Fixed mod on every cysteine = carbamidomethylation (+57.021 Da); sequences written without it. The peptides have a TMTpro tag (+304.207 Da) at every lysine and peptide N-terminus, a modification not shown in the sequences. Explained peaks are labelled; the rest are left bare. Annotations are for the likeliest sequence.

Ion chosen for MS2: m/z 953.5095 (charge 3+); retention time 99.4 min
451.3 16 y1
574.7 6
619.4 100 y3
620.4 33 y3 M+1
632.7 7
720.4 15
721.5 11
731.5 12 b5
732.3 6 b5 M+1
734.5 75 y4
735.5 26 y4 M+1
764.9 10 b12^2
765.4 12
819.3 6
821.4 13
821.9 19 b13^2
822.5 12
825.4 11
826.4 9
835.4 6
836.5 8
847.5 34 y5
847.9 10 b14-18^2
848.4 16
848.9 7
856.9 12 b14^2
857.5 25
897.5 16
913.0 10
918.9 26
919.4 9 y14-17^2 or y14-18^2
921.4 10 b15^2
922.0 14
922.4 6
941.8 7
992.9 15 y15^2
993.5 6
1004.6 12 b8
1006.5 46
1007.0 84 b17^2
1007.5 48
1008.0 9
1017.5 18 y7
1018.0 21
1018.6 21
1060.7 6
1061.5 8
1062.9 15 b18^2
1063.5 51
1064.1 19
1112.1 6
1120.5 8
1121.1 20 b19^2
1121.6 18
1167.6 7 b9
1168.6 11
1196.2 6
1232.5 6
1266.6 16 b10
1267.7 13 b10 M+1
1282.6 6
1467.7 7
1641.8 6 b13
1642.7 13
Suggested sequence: GLNAASGEYVDM[+15.9949]IAEGILDPAK - high, 99%
Mods: oxidation on M12; Theoretical neutral mass: 2857.5029 Da; Precursor mass error: +1.3 ppm; Intensity explained: 51%; Bonds covered: 13 of 21; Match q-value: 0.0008; Protein: Chaperonin GroEL (groEL, A0A291QB28); Species: Streptomyces formicae; Observed mass: 2857.507 Da; Order not shown by the fragments: G1-A5, S6-G7, D11-M12, G16-I17, P20-A21

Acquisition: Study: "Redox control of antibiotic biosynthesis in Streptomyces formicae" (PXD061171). Derived from Streptomyces formicae. The sample: material: whole-cell biomass; medium: SFM agar; time: 5 days growth. Protease for the digest: trypsin. Instrument and fragmentation method: Orbitrap Eclipse, CID. Fragment m/z values are accurate only to about 0.5.